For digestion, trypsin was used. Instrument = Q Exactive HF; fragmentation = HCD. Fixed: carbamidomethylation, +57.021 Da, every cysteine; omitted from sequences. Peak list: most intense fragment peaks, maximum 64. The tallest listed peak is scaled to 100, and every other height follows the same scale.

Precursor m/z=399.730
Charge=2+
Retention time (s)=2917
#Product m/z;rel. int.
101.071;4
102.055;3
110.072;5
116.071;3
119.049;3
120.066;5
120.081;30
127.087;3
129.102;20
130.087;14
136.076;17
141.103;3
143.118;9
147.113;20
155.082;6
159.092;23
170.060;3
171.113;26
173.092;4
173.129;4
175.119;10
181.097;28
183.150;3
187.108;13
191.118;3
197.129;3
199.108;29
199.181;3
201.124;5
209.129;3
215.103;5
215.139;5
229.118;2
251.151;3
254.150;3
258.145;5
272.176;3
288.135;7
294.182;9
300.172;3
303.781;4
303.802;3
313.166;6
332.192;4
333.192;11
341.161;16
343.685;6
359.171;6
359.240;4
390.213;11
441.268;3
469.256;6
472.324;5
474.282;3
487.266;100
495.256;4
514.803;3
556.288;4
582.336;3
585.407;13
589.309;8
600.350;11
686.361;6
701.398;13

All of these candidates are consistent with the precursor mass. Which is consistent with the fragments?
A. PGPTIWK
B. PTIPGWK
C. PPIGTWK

B, namely PTIPGWK.

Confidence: firm, 99%
Fragment annotation: 487.266 (y4) | 199.108 (b2) | 181.097 (b2-H2O) | 171.113 (a2) | 159.092 (W immonium) | 129.102 (y1-H2O) | 147.113 (y1) | 341.161 (int(PGW)) | 130.087 (y1-NH3) | 701.398 (y6) | 333.192 (y2) | 390.213 (y3) | 600.350 (y5) | 294.182 (b3-H2O) | 469.256 (y4-H2O) | 155.082 (int(PG)) | 215.139 (int(TI)) | 127.087 (int(PG-CO)) | 197.129 (int(TI-H2O))